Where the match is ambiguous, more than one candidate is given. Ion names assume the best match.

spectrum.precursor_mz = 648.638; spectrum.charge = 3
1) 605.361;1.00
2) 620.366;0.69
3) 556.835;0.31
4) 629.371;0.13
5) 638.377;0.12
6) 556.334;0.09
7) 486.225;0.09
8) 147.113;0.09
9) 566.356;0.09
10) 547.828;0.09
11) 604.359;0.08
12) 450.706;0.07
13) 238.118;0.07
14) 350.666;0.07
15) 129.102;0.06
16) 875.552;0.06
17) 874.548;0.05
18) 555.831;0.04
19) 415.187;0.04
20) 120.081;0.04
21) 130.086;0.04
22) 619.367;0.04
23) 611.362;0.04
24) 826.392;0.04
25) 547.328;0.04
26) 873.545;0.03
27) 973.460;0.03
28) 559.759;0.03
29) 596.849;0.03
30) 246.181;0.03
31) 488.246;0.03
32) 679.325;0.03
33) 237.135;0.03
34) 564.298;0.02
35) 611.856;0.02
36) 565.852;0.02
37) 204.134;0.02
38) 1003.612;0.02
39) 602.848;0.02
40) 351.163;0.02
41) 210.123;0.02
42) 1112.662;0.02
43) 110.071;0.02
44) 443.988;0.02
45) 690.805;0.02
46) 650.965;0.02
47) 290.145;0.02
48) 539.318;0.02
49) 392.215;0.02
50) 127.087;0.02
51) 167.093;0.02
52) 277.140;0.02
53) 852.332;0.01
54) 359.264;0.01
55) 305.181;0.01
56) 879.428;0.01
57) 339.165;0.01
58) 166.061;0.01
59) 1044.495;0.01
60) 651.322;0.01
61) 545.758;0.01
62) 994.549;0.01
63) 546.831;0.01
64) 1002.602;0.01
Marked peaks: 110.071 -> H immonium; 120.081 -> F immonium; 129.102 -> y1-H2O; 130.086 -> y1-NH3; 147.113 -> y1; 204.134 -> y2; 277.140 -> b2-NH3; 305.181 -> y3; 350.666 -> b5^2; 392.215 -> y4; 415.187 -> b6^2; 450.706 -> b7^2; 486.225 -> b8^2; 488.246 -> b3; 559.759 -> b9^2; 564.298 -> y6; 679.325 -> y7; 690.805 -> b11^2; 826.392 -> y8; 973.460 -> y9; 1044.495 -> y10
Candidate peptides:
- HRH[Carbamidomethyl]PDEAAFFDTASTGK [45%]
- [Carbamidomethyl]-HRHPDEAAFFDTASTGK [15%]
- H[Carbamidomethyl]RHPDEAAFFDTASTGK [15%]
- something else [25%]

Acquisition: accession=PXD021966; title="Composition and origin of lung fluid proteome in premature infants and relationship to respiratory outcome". The sample originates from Homo sapiens. Sample conditions: material: blood plasma; clinical group: intubated premature infant with lung injury. Enzyme used for proteolysis: trypsin. Mass spectrometer Q Exactive, fragmentation HCD.